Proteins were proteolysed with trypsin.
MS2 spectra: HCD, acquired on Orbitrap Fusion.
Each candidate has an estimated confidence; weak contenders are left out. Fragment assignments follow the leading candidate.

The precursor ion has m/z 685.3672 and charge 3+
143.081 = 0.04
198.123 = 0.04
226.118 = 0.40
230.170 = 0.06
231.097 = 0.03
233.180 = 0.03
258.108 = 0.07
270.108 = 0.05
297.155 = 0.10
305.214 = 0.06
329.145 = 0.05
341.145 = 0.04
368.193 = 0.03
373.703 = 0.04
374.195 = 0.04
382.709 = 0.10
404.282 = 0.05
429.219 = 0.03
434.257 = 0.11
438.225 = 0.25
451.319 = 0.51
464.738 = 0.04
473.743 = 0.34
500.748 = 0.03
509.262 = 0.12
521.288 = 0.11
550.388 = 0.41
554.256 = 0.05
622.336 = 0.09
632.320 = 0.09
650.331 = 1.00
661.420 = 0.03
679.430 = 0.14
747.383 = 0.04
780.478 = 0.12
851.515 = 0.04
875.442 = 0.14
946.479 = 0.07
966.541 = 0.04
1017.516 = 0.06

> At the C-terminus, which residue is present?
Lysine (K).

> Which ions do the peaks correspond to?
{"y1": 451.319, "y2": 550.388, "y3": 679.430, "y4": 780.478, "y5": 851.515, "y6": 966.541, "b1": 434.257, "b2": 521.288, "b3": 650.331, "b4": 747.383, "b5": 875.442, "b6": 946.479, "b7": 1017.516, "y3-H2O": 661.420, "b3-H2O": 632.320, "a3": 622.336, "int. AA": 143.081, "int. PQ-CO": 198.123, "int. PQ": 226.118, "int. TE": 231.097, "int. AAD": 258.108, "int. PQA": 297.155, "int. AAAD": 329.145, "int. PQAA": 368.193, "int. PQAAAD": 554.256, "whole tag": 305.214}

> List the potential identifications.
[TMTpro]-ESEPQAAADATEVK[TMTpro]
Probability correct: 0.99

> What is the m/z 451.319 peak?
m/z 451.319 corresponds to y1, i.e. the last residue (K), charge 1+.